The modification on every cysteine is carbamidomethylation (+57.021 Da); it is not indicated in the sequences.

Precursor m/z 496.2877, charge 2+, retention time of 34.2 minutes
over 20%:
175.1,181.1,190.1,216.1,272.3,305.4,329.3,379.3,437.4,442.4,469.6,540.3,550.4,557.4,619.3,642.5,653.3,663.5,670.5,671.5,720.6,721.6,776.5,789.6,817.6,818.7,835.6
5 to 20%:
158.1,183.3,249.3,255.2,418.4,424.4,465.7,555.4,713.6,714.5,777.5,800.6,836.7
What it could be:
* RDTALLFR (near certain)
Mods: none | Molecular formula: C44H74N14O12 | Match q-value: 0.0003 | Neutral mass: 990.561 Da
Fragment assignments: 158.1 y1-NH3, 175.1 y1, 255.2 b2-NH3, 272.3 b2, 305.4 y2-NH3, 418.4 y7^2 or y3-NH3, 540.3 b5-NH3, 557.4 b5, 619.3 y5, 670.5 b6, 671.5 b6 isotope, 720.6 y6, 721.6 y6 isotope, 789.6 a7, 800.6 b7-NH3, 817.6 b7, 835.6 y7, 836.7 y7 isotope

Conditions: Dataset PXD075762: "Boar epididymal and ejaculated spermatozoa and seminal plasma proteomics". Sample from Sus scrofa domesticus. Conditions of this sample: strain: Pietrain; material: epididymal spermatozoa; health: mature fertile; fraction: gel band 14; extract: SDS extraction, SDS-PAGE in-gel tryptic digest. Protein digestion was performed with trypsin. MS/MS on LTQ Orbitrap Velos, fragmentation by CID. Fragments were measured at unit resolution, so match them within 0.5 m/z.